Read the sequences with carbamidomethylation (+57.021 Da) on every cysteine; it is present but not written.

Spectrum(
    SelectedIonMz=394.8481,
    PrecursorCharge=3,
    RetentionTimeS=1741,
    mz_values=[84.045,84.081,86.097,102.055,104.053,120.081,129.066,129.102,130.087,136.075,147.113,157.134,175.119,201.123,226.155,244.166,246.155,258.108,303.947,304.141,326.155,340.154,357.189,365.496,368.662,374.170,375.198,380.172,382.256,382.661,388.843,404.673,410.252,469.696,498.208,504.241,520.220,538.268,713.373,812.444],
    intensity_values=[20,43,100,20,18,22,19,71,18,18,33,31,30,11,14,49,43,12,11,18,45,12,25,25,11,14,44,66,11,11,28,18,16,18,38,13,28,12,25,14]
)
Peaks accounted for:
y_1	175.119
y_2	246.155
y_3	375.198
y_4	504.241
b_2	201.123
y_3-H2O	357.189
precursor-H2O³⁺	388.843
imm E-H2O	84.045
imm L/I	86.097
imm E	102.055
Interpretation: VTLTPEEEAR with a calcium ion in place of two protons (+37.947 Da); the site is not settled
ID confidence: 0.90
Taxon: Mus musculus
Measured neutral mass: 1181.522 Da

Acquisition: Origin (species): Mus musculus. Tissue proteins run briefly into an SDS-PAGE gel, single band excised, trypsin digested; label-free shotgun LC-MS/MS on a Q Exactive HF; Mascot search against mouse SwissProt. Proteins were digested with trypsin. Data were collected with HCD fragmentation on Q Exactive HF.